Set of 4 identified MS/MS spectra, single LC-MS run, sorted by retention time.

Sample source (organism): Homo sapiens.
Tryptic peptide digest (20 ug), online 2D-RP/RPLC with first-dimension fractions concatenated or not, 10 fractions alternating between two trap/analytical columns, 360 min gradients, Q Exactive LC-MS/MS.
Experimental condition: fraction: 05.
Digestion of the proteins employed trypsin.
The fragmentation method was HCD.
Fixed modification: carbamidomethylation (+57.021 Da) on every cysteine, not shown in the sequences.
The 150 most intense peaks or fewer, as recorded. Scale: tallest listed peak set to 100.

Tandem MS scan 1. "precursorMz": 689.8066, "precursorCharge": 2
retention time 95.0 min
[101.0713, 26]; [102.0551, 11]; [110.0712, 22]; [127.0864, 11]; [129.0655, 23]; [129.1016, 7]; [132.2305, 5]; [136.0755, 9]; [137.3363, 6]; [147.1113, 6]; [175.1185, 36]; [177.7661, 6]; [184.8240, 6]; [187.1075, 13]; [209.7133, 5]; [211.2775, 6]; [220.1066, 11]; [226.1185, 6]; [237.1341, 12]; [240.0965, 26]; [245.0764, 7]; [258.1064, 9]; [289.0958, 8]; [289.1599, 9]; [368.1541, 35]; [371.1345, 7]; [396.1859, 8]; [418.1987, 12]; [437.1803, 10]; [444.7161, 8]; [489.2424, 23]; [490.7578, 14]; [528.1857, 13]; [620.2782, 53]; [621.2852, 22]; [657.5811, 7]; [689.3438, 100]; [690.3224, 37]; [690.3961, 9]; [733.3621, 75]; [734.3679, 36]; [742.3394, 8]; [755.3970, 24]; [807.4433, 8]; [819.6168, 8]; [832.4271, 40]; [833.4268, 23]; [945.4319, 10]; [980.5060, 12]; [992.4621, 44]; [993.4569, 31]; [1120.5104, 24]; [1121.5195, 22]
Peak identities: 733.36: y6 | 620.28: y5 | 992.46: y8 | 832.43: y7 | 175.12: y1 | 734.37: y6 iso1 | 368.15: b3-H2O | 993.46: y8 iso1 | 240.10: b2-H2O | 101.07: imm(Q) | 1120.51: y9 | 489.24: y4 | 833.43: y7 iso1 | 1121.52: y9 iso1 | 621.29: y5 iso1 | 528.19: b4-H2O | 418.20: y3 | 102.06: a1 | 289.16: y2 | 258.11: b2 | 289.10: int(QC)
ID: EQQCVIMAENR isolated at M+1
Reliability: 90%
Calculated monoisotopic mass: 1376.6177 Da; Explained intensity: 57%; Measured neutral mass: 1377.599 Da (M+1 peak)

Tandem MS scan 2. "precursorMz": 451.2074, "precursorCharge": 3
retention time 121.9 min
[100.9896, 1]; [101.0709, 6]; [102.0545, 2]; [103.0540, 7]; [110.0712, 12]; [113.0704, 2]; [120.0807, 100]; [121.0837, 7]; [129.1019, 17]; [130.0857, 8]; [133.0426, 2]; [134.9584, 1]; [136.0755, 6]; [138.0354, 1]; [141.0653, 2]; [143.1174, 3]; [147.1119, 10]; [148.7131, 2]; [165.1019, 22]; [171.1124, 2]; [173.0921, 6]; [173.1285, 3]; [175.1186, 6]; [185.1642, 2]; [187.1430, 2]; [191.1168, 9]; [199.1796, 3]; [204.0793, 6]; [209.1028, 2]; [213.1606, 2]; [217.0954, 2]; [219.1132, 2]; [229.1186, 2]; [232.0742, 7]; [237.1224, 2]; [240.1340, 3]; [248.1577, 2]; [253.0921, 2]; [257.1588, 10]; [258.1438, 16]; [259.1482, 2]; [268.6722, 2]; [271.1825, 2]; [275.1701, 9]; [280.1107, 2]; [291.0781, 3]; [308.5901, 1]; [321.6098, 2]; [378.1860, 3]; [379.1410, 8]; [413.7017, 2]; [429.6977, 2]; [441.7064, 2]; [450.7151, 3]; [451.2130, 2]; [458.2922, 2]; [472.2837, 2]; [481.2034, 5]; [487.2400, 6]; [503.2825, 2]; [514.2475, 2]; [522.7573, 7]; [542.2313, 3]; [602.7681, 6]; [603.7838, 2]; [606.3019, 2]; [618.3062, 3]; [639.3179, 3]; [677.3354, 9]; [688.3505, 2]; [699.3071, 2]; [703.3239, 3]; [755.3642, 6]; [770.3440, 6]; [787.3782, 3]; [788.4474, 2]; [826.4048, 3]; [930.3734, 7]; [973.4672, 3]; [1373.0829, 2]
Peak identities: 120.08: imm(F) | 129.10: y1-H2O | 258.14: y2-NH3 | 110.07: imm(H) | 147.11: y1 | 257.16: y2-H2O | 275.17: y2 | 191.12: int(AF-CO) | 379.14: b3 | 130.09: y1-NH3 | 121.08: imm(F) iso1 | 522.76: y9^2+ | 232.07: int(CA) | 755.36: y6 | 101.07: imm(Q) | 602.77: y10^2+ | 204.08: int(CA-CO) | 487.24: y8^2+ | 481.20: int(HDID) | 618.31: y5 | 826.40: y7 | 378.19: y6^2+ | 973.47: y8 | 133.04: imm(C(cam)) | 413.70: y7^2+ | 253.09: int(HD) | 219.11: int(AF) | 280.11: a2 | 514.25: y9-NH3^2+ | 503.28: y4 | 209.10: int(AH) | 229.12: int(DI) | 259.15: y2-NH3 iso1
ID: FCAFAHDIDQK
Reliability: 99%
Calculated monoisotopic mass: 1350.6027 Da; Explained intensity: 65%; Measured neutral mass: 1350.600 Da

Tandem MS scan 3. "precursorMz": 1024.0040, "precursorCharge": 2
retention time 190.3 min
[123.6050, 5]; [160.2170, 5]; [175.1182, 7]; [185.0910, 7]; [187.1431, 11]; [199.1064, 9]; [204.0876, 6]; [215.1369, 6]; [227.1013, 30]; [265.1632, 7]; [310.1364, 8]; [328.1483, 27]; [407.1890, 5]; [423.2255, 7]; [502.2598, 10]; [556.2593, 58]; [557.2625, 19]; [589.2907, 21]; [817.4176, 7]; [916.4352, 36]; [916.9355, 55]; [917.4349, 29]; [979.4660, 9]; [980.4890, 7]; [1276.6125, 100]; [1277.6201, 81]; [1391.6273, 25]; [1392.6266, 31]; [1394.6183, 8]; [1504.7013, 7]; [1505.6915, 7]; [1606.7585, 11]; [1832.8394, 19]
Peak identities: 1276.61: y11 | 1277.62: y11 iso1 | 556.26: int(PETLD) | 916.94: y16^2+ iso1 | 916.44: y16^2+ | 1392.63: y12 iso1 | 227.10: int(PE) | 917.43: y16^2+ iso2 | 328.15: int(PET) | 1391.63: y12 | 589.29: y5 | 557.26: int(PETLD) iso1 | 187.14: a2 | 502.26: y4 | 979.47: y8 | 199.11: int(PE-CO) | 310.14: int(PET-H2O) | 185.09: int(SP) | 1504.70: y13 | 423.23: b4-H2O | 175.12: y1 | 215.14: b2
ID: TLPETLDPAEYNISPETR isolated at M+1
Reliability: 90%
Calculated monoisotopic mass: 2044.9953 Da; Explained intensity: 87%; Measured neutral mass: 2045.993 Da (M+1 peak)

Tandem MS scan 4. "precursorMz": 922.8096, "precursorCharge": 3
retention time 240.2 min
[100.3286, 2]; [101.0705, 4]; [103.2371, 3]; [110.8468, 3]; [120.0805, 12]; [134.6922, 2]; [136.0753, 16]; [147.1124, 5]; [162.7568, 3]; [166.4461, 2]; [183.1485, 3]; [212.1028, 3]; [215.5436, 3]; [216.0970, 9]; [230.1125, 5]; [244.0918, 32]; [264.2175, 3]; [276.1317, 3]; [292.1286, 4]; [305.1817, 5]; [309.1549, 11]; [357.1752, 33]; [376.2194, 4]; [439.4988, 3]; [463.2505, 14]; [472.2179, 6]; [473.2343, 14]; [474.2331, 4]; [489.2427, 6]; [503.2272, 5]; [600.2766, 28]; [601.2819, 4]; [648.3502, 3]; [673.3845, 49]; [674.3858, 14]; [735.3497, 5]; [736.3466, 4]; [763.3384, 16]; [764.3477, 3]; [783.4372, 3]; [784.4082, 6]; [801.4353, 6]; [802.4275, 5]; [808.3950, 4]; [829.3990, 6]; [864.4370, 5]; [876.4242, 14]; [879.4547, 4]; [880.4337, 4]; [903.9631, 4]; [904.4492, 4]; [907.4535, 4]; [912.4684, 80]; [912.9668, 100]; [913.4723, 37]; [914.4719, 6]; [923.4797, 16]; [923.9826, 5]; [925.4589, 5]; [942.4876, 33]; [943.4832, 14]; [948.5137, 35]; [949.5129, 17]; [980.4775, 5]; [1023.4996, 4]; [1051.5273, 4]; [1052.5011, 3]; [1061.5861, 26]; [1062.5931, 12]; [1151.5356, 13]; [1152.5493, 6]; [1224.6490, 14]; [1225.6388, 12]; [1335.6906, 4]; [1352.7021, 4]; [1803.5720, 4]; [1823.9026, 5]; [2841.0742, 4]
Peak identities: 912.97: y16^2+ iso1 | 912.47: y16^2+ | 673.38: y7 | 913.47: y16^2+ iso2 | 948.51: y9 | 357.18: b3 | 942.49: b9 | 244.09: b2 | 600.28: int(PPNYQ) | 1061.59: y10 | 949.51: y9 iso1 | 136.08: imm(Y) | 763.34: int(PPNYQY) | 674.39: y7 iso1 | 943.48: b9 iso1 | 1224.65: y11 | 463.25: y5 | 120.08: imm(F) | 1062.59: y10 iso1 | 309.15: int(PPN) | 216.10: a2 | 784.41: y8-NH3 | 829.40: b8 | 801.44: y8 | 472.22: int(PPNY) | 305.18: y3 | 230.11: int(ASA) | 1823.90: y16 | 147.11: y1 | 925.46: b9-NH3 | 601.28: int(PPNYQ) iso1 | 376.22: y4 | 903.96: y16-NH3^2+ | 101.07: imm(Q) | 1352.70: y12 | 292.13: int(YQ) | 1335.69: y12-NH3 | 764.35: int(PPNYQY) iso1 | 783.44: y8-H2O | 276.13: int(FQ) | 212.10: int(PN)
ID: NEILTSGNIPPNYQYIFQPISASAK isolated at M+1
Reliability: 90%
Calculated monoisotopic mass: 2764.4072 Da; Explained intensity: 78%; Measured neutral mass: 2765.407 Da (M+1 peak)